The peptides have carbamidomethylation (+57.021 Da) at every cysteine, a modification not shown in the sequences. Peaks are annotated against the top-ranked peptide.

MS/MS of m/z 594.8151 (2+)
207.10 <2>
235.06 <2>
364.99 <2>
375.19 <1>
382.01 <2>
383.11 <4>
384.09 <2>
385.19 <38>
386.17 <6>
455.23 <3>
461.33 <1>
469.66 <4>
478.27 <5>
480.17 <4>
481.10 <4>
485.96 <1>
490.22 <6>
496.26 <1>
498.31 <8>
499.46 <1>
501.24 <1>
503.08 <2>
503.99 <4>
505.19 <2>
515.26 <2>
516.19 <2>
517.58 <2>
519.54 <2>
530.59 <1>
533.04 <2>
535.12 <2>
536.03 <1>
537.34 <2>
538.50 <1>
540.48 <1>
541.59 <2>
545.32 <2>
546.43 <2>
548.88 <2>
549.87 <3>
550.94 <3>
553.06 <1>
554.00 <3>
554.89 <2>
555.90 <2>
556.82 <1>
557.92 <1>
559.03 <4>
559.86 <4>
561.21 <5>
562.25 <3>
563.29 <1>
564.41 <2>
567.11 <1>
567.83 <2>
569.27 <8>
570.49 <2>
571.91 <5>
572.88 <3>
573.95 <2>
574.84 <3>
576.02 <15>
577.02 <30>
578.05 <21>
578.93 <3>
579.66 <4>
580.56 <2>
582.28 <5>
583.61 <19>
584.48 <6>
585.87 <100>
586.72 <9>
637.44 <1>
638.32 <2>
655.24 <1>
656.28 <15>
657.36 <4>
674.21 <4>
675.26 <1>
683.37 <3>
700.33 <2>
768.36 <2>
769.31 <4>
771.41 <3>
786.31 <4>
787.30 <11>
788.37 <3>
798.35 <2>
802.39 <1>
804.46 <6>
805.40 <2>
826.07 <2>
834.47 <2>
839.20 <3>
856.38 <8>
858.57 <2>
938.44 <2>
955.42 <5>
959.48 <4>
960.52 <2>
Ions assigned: 385.19 y3, 498.31 y4, 569.27 y5, 656.28 y6, 771.41 y7, 959.48 y9, 804.46 b8, 674.21 b7-NH3, 786.31 b8-H2O, 787.30 b8-NH3, 585.87 p-H2O++, 499.46 y4 isotope, 657.36 y6 isotope, 675.26 b7-NH3 isotope, 788.37 b8-NH3 isotope, 805.40 b8 isotope, 960.52 y9 isotope
Rank 1: QTTSDSAIPIR
Match probability: 99%
Also possible: none
Modified residues: none
Monoisotopic mass: 1187.6146 Da
Precursor error: +0.9 ppm
Cleavages seen: 6 of 10
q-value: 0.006
Taxon: Mus musculus
Precursor neutral mass: 1187.616 Da
Order not shown by the fragments: Q1-T2, T3-S4, P9-R11

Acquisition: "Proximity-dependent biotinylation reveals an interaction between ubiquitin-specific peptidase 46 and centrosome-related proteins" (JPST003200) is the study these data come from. The sample was taken from Mus musculus. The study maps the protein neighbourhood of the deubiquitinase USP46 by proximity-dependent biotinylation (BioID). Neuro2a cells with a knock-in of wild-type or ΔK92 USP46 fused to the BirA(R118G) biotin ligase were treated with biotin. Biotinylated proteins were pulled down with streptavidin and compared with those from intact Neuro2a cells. Streptavidin pull-down of biotinylated proteins, SDS-PAGE cut into 15 slices per lane, in-gel trypsin digestion; nanoLC C18 with LTQ-Orbitrap Velos Pro, top-12 data-dependent ion-trap CID, Mascot search. Conditions of this sample: strain: Neuro2a; material: cells; treatment: biotin; extract: streptavidin pull-down, SDS-PAGE gel slice, in-gel trypsin digest; method: nanoLC C18, LTQ-Orbitrap Velos Pro, data-dependent CID. Digestion was done with trypsin. Fragment masses are of low resolution, good to about 0.5 m/z.